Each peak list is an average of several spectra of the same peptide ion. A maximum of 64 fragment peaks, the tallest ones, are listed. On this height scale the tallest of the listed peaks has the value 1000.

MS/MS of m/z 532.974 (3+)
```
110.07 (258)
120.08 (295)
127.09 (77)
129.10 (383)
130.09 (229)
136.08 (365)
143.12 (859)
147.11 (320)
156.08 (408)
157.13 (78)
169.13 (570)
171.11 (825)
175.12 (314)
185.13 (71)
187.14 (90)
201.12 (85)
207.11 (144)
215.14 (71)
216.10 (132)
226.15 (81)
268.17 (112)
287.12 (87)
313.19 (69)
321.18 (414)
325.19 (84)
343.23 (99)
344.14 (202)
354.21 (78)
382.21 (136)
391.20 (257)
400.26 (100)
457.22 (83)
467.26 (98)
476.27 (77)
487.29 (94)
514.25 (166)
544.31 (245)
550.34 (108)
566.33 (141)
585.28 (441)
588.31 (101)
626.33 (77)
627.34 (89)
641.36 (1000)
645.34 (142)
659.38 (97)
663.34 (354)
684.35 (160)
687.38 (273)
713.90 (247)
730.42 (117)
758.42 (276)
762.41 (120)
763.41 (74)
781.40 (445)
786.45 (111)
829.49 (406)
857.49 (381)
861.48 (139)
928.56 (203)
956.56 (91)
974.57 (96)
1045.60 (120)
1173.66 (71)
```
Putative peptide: VAPGVQALVVPGSGPVK with a sodium ion in place of a proton (+21.982 Da); the site is not settled [0.99]
Species: Escherichia coli
Assignments:
663.34,y7
762.41,y8
861.48,y9
974.57,y10
1045.60,y11
1173.66,y12
713.90,y15++
476.27,y15+++
171.11,b2
268.17,b3
325.19,b4
645.34,y7-H2O
956.56,y10-H2O
143.12,a2
313.19,internal-QAL
382.21,internal-PGVQ
566.33,internal-PGVQAL
763.41,y8 M+1

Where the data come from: Sample organism: Escherichia coli. Fragmentation was done with HCD.